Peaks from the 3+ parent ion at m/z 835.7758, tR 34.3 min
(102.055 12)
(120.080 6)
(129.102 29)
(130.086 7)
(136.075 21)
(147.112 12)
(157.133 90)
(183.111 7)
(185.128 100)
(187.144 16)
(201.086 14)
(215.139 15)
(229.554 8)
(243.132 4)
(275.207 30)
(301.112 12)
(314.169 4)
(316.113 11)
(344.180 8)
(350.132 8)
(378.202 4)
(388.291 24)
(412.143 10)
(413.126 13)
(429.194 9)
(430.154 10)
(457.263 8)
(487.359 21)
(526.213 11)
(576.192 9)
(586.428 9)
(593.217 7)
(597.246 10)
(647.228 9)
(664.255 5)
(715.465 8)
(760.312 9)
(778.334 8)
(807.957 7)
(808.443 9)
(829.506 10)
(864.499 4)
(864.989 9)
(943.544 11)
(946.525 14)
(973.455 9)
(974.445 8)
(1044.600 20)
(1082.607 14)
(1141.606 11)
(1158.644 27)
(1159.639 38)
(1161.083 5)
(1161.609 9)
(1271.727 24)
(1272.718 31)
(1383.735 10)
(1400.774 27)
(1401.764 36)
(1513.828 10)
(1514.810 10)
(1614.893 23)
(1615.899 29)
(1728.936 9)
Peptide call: IAEDNAYITIELN[Deamidated]TNNEVVIKK
How sure: very low, 30%
Alternatives: IAEDN[Deamidated]AYITIELNTNNEVVIKK (very low, 25%); IAEDNAYITIELNTNNEVVIKK with an M+1 precursor (very low, 10%); something else (very low, 35%)
Measured neutral mass: 2504.306 Da
Marked peaks (top candidate):
- 147.112: y1
- 275.207: y2
- 388.291: y3
- 487.359: y4
- 586.428: y5
- 715.465: y6
- 829.506: y7
- 943.544: y8
- 1044.600: y9
- 1159.639: y10
- 1272.718: y11
- 1401.764: y12
- 1615.899: y14
- 808.443: y14++
- 864.989: y15++
- 946.525: y16++
- 1161.083: y20++
- 185.128: b2
- 314.169: b3
- 429.194: b4
- 129.102: y1-H2O
- 130.086: y1-NH3
- 1141.606: y10-H2O
- 1383.735: y12-H2O
- 526.213: b5-NH3
- 597.246: b6-NH3
- 760.312: b7-NH3
- 973.455: b9-H2O
- 974.445: b9-NH3
- 157.133: a2
- 187.144: internal-IT-CO
- 201.086: internal-AE
- 215.139: internal-IT
- 243.132: internal-IE
- 301.112: internal-DNA
- 316.113: internal-AED
- 344.180: internal-TIE
- 378.202: internal-YIT
- 430.154: internal-AEDN
- 457.263: internal-ITIE
- 102.055: Imm-E
- 136.075: Imm-Y

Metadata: Sample organism: Vibrio cholerae O1 biovar El Tor str. N16961. The sample: material: cell lysate immunoprecipitate; genotype: wild type with empty vector control; treatment: anti-FLAG pull-down; medium: LB; time: mid-log phase. The protease here was trypsin. Acquisition: HCD on Q Exactive Plus.